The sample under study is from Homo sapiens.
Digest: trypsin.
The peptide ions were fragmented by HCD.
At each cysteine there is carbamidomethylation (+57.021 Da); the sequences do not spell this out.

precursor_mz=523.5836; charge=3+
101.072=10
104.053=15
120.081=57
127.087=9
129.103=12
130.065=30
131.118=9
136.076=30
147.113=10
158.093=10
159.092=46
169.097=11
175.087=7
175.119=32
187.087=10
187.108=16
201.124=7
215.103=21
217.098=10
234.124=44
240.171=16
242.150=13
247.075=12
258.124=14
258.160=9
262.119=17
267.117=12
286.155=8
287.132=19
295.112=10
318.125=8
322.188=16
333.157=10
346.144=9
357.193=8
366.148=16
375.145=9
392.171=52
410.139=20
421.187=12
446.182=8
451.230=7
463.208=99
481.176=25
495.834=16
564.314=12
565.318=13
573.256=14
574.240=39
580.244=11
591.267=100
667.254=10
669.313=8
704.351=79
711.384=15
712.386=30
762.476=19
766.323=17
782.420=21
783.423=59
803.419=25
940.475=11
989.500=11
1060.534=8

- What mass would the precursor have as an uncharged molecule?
  A neutral mass of 1567.729 Da follows from (m/z − 1.00728) × 3.

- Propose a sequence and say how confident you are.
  {"VDMYAWVLQAGCR": "almost certain"}

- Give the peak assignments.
    591.267 y5
  463.208 y4
  704.351 y6
  392.171 y3
  159.092 imm. W
  574.240 y5-NH3
  175.119 y1
  136.076 imm. Y
  481.176 DMYA internal
  803.419 y7
  215.103 b2
  410.139 DMY internal
  766.323 b6
  366.148 MYA internal
  187.108 a2
  104.053 imm. M
  258.124 AW internal
  242.150 LQ internal
  421.187 YAW internal
  247.075 DM internal
  267.117 MY-CO internal
  580.244 b5
  989.500 y8
  295.112 MY internal
  158.093 y1-NH3
  101.072 imm. Q
  346.144 b3
  258.160 WV-CO internal
  375.145 y3-NH3
  446.182 y4-NH3
  357.193 AWV internal
  669.313 y11-NH3++
  318.125 y2-NH3
  286.155 WV internal
  1060.534 y9

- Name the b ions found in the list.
  b2, b3, b5 and b6.

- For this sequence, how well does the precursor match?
  The calculated value is m/z 523.5831, and the resulting error is +0.9 ppm.